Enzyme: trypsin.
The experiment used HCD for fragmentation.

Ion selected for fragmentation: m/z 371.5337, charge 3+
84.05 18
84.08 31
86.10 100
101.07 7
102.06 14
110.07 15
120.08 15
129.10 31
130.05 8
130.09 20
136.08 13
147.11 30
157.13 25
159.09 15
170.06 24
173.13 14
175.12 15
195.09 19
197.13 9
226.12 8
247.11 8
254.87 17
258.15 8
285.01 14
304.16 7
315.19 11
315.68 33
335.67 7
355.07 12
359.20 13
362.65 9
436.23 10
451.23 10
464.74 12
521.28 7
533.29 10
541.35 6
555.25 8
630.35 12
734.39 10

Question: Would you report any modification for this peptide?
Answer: Yes, record carbamidomethylation on C7.

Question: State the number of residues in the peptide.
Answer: Number of residues: 10.

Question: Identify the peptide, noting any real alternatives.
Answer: ALGHVNC[Carbamidomethyl]TIK
P(correct): 99%
Other contenders: none

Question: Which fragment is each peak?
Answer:
y1: 147.11
y4: 521.28
y6: 734.39
y7²⁺: 436.23
y8²⁺: 464.74
y1-H2O: 129.10
y1-NH3: 130.09
a2: 157.13
imm(K-NH3): 84.08
imm(L/I): 86.10
imm(H): 110.07